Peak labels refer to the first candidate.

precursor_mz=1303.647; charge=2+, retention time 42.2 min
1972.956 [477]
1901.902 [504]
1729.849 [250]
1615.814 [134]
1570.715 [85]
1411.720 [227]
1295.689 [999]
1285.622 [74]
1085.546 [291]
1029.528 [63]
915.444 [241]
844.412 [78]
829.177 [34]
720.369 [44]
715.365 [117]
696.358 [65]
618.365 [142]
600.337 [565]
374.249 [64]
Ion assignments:
600.337	y5
715.365	y6
844.412	y7
915.444	y8
1085.546	y10
1295.689	y12
Possible sequences: {"YLTGSLAGDNGFDPLGLAEDPENLK": "90%"}
Mods: none
Elemental formula: C115H176N28O41
Matched intensity: 51%
Bond coverage: 6 of 24
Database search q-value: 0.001
Protein: Chlorophyll a-b binding protein 4, chloroplastic (LHCA4, P27521)
Location: 66-90
Protein's organism: Arabidopsis thaliana
Measured neutral mass: 2605.279 Da
Order not fixed by the main ion series: Y1-D13, P14-L15, G16-L17, P21-K25

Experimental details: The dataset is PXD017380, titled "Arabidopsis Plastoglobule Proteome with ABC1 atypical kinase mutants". The sample material stems from Arabidopsis thaliana. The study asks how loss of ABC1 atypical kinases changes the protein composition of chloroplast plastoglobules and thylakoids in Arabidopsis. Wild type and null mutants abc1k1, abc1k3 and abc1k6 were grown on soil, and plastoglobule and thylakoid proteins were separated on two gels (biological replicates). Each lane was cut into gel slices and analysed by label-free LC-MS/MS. The protease used was trypsin. The measurements were made on Q Exactive.